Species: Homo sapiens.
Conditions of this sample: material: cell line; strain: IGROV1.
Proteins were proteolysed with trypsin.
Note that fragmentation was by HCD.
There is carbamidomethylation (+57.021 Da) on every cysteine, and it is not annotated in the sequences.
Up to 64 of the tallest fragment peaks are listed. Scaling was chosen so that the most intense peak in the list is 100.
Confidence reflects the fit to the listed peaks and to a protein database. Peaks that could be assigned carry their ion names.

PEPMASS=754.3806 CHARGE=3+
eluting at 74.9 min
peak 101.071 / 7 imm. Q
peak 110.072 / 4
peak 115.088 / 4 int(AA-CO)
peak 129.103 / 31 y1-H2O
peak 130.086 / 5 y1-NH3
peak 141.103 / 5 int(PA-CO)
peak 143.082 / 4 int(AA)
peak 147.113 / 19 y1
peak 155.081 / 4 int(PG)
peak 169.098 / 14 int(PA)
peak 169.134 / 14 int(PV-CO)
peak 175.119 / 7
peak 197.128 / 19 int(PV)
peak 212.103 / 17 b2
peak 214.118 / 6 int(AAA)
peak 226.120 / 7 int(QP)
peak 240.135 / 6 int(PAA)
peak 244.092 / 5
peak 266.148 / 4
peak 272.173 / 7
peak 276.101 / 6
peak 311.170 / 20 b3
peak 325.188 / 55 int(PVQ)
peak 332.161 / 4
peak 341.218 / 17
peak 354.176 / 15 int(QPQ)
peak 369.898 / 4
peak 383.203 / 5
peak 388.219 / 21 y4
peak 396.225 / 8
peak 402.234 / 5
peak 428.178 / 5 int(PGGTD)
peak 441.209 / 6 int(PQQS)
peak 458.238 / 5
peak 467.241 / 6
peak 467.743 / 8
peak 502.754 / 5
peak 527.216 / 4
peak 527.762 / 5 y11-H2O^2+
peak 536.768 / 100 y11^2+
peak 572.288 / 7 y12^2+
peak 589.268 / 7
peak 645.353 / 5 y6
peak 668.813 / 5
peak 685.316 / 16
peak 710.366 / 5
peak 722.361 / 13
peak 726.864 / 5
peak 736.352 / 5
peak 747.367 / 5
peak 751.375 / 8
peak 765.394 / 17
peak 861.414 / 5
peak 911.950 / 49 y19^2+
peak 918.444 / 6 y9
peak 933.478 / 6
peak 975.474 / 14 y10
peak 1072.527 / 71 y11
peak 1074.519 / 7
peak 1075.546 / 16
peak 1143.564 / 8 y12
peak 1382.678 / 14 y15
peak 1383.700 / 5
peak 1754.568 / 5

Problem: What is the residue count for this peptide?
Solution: The peptide is 23 residues long.

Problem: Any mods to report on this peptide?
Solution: Yes - carbamylation on the N-terminus.

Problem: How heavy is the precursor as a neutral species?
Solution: 2260.120 Da, where the mass equals 3 times (m/z − 1.00728).

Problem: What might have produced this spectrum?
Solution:
1. (carb)-APVQPQQSPAAAPGGTDEKPSGK, very high